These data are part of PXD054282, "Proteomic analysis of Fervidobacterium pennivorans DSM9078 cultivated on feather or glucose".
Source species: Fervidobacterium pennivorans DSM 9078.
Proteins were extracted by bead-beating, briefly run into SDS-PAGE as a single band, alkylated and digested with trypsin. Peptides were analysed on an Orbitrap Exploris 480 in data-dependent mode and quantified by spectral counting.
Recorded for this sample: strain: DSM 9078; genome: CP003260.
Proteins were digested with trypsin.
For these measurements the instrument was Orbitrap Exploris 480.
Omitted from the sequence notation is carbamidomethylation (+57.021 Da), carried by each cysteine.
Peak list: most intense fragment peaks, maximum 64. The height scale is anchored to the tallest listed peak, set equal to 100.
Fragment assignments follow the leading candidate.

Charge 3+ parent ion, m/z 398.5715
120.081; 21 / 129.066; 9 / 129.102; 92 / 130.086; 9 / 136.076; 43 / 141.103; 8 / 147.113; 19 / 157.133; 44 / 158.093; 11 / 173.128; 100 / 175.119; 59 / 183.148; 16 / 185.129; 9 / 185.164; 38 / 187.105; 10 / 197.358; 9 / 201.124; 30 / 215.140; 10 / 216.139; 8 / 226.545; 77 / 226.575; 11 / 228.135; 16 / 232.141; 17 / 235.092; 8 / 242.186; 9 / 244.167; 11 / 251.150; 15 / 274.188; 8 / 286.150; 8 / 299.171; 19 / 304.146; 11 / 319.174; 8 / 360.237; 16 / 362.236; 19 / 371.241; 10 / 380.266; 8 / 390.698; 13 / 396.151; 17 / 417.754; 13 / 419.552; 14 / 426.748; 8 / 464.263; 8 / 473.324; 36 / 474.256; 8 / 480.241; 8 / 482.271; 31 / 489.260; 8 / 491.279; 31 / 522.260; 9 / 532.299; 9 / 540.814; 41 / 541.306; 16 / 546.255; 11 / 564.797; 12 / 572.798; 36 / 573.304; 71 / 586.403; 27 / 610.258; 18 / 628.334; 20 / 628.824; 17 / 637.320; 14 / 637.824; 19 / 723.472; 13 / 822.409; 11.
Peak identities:
175.119	y1
540.814	y9^2
185.164	a2
473.324	y4
491.279	y8^2
482.271	y8-18^2
586.403	y5
362.236	y6^2
232.141	y2
396.151	internal EEH
360.237	y3
723.472	y6
417.754	y7-18^2
158.093	y1-17
532.299	y9-17^2
Ranking:
* IVEEHILKGR	about even, 50%
* IVEEHLLKGR	about even, 50%
The I/L forms fit the peaks equally well.